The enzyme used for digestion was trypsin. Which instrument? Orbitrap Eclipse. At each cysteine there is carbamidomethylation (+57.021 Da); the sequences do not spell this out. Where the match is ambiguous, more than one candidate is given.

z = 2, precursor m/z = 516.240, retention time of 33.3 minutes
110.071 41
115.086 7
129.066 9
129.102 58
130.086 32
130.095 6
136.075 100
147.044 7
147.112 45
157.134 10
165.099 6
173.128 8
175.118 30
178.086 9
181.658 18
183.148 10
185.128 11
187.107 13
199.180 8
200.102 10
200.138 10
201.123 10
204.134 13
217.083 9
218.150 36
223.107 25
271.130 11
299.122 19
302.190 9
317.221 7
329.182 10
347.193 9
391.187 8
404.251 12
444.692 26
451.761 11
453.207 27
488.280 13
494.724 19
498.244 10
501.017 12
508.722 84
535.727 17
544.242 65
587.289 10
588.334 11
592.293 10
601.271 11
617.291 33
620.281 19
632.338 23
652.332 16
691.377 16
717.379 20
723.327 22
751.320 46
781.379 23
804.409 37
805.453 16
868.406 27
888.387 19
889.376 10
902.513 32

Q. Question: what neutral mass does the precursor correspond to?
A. In daltons, 1030.465, from (m/z − 1.00728) × 2.

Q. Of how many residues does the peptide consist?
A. 9 residues.

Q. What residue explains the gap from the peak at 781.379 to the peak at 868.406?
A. For a gap of 87.027, the match is serine (S), with residue mass 87.032.

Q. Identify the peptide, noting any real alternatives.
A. YSETM(+15.99)SLGK
Certainty: very high
Other possibilities: n/a

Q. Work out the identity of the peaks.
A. y1 at 147.112, y2 at 204.134, y3 at 317.221, y4 at 404.251, y6 at 652.332, y7 at 781.379, y7++ at 391.187, y8 at 868.406, y1-H2O at 129.102, y1-NH3 at 130.086, y2-NH3 at 187.107, y6-CH4SO at 588.334, y7-CH4SO at 717.379, y8-CH4SO at 804.409, a2 at 223.107, immonium Y at 136.075

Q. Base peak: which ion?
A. m/z 136.075 is identified as immonium Y, representing the immonium ion of tyrosine.

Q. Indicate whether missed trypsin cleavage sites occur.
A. Count: 0.

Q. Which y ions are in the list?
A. y1, y2, y3, y4, y6, y7 and y8.